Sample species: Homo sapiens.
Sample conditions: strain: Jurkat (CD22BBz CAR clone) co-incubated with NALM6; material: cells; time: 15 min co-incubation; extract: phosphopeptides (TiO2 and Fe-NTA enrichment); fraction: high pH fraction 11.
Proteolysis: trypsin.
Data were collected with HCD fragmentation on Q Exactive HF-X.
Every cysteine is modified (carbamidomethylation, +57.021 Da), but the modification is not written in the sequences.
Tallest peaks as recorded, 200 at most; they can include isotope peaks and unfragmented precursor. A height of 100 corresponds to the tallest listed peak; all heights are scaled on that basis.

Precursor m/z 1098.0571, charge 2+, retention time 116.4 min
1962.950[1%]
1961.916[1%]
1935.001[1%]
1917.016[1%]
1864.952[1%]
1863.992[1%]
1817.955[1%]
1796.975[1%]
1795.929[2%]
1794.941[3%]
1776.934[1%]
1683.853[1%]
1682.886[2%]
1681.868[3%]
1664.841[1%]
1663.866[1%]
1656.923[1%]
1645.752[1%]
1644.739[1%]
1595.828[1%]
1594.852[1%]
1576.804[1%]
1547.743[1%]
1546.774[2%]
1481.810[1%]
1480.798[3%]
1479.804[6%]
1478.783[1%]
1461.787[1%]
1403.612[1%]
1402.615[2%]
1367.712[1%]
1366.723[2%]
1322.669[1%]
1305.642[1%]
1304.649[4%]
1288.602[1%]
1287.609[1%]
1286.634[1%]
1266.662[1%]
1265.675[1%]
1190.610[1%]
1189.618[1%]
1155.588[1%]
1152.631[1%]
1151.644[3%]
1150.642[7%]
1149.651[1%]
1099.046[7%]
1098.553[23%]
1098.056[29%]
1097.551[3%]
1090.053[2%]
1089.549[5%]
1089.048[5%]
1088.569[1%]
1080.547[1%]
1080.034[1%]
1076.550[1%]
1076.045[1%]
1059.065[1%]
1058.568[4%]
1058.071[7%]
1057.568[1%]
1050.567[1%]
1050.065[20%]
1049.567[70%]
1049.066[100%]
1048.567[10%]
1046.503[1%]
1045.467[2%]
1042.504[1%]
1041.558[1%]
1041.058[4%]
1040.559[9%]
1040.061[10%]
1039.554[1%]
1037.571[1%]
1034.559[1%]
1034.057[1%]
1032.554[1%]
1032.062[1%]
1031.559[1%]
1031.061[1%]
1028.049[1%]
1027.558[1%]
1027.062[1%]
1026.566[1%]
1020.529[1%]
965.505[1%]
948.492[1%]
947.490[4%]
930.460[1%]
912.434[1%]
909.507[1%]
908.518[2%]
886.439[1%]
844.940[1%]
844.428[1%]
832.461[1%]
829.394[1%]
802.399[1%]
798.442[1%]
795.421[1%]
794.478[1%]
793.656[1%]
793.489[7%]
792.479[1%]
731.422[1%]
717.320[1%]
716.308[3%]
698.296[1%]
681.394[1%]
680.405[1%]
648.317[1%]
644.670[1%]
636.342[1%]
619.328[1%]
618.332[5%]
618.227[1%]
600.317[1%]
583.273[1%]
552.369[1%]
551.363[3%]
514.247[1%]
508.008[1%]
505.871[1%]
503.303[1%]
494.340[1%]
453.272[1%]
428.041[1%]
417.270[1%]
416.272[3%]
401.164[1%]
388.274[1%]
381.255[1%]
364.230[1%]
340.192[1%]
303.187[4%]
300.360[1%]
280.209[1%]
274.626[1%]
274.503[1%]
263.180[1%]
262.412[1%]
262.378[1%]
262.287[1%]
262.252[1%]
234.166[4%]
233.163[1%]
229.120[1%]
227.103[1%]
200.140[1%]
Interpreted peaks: 280.209 [y2 +VR[Label:13C(6)]]; 381.255 [y3 +T]; 494.340 [y4 +L]; 551.363 [y5 +G]; 680.405 [y6 +E]; 793.489 [y7 +I]; 908.518 [y8 +D]; 1037.571 [y9 +E]; 1150.642 [y10 +L]; 1265.675 [y11 +D]; 1366.723 [y12 +T]; 1479.804 [y13 +L]; 1681.868 [y15 +SD]; 1794.941 [y16 +L]; 234.166 [b2 +R[Label:13C(6)]A]; 401.164 [b3 +S[Phospho]]; 514.247 [b4 +L]; 716.308 [b6 +SD]; 829.394 [b7 +L]; 1045.467 [b9 +TD]; 1287.609 [b11 +LE]; 1402.615 [b12 +D]; 1644.739 [b14 +IE]; 263.180 [y2-NH3]; 364.230 [y3-NH3]; 1020.529 [y9-NH3]; 1461.787 [y13-H2O]; 1576.804 [y14-H2O]; 1663.866 [y15-H2O]; 1664.841 [y15-NH3]; 1776.934 [y16-H2O]; 1935.001 [y18-H3PO4]; 303.187 [b3-H3PO4]; 416.272 [b4-H3PO4]; 503.303 [b5-H3PO4]; 583.273 [b5-H2O]; 618.332 [b6-H3PO4]; 698.296 [b6-H2O]; 731.422 [b7-H3PO4]; 832.461 [b8-H3PO4]; 912.434 [b8-H2O]; 947.490 [b9-H3PO4]; 1189.618 [b11-H3PO4]; 1304.649 [b12-H3PO4]; 1546.774 [b14-H3PO4]; 802.399 [b15-H3PO4 2+]; 1917.016 [b18-H3PO4]; 1049.066 [precursor-H3PO4 2+]; 1089.048 [precursor-H2O 2+]; 1098.056 [precursor 2+]; 229.120 [int DL]; 552.369 [y5 13C]; 948.492 [b9-H3PO4 13C]; 1049.567 [precursor-H3PO4 2+ 13C]; 1050.065 [precursor-H3PO4 2+ 13C2]; 1050.567 [precursor-H3PO4 2+ 13C3]; 1089.549 [precursor-H2O 2+ 13C]; 1090.053 [precursor-H2O 2+ 13C2]; 1098.553 [precursor 2+ 13C]; 1099.046 [precursor 2+ 13C2]; 1151.644 [y10 13C]; 1288.602 [b11 13C]; 1305.642 [b12-H3PO4 13C]; 1403.612 [b12 13C]; 1480.798 [y13 13C]; 1481.810 [y13 13C2]; 1645.752 [b14 13C]; 1682.886 [y15 13C]; 1795.929 [y16 13C]
Suggested sequence: R[Label:13C(6)]AS[Phospho]LSDLTDLEDIEGLTVR[Label:13C(6)]
Certainty: 99%
Modified residues: a heavy SILAC label on R1, phosphorylation on S3 and a heavy SILAC label on R19
Calculated monoisotopic mass: 2194.0921 Da
Precursor mass error: +3.4 ppm
Cleavages seen: 15 of 18
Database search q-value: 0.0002
Source protein: E3 ubiquitin-protein ligase rififylin (RFFL, Q8WZ73)
Residues: 238-256
Organism: Homo sapiens
Neutral mass: 2194.100 Da
Stretches of unproven order: R1-A2, S5-D6, V18-R19